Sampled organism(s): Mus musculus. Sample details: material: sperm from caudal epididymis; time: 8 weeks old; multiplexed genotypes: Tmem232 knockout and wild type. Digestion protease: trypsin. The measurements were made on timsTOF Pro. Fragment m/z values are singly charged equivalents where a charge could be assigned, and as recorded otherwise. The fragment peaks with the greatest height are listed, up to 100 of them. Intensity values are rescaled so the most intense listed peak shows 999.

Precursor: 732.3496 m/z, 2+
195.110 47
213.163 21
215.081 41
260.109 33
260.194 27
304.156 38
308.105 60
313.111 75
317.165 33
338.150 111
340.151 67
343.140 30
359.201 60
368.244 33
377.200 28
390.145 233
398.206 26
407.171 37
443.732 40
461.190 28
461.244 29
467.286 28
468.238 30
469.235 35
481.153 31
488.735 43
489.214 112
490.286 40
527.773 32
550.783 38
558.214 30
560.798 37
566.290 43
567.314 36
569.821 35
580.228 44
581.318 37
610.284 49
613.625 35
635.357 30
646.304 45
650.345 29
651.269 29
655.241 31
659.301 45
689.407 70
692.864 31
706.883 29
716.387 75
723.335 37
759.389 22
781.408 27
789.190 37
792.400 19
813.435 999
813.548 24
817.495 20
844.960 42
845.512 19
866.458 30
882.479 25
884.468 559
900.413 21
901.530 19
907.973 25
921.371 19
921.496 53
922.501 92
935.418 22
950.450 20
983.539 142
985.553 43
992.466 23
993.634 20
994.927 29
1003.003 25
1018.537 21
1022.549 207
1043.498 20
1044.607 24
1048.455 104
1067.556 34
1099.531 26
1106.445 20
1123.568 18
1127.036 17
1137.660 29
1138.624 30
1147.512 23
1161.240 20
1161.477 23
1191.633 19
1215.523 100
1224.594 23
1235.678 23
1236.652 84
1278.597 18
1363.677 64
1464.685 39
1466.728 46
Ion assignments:
377.20  y3
490.29  y4
716.39  y6
813.44  y7
884.47  y8
983.54  y9
481.15  b3
580.23  b4
651.27  b5
866.46  y8-H2O
723.34  p-H2O^2
407.17  internal FC[Carbamidomethyl]V
Potential peptides:
1) [Acetyl]-MFC[Carbamidomethyl]VAPPELETK, probability 0.99
Calculated monoisotopic mass: 1462.6836 Da
Precursor mass error: +0.7 ppm
Cleavages seen: 6 of 11
Protein match: Phosphoribosyl pyrophosphate synthase-associated protein 2 (Prpsap2, Q8R574)
Location: 1-12
Neutral mass: 1462.685 Da
Residues whose order the peaks leave open: M1-C3, P7-E8, E10-K12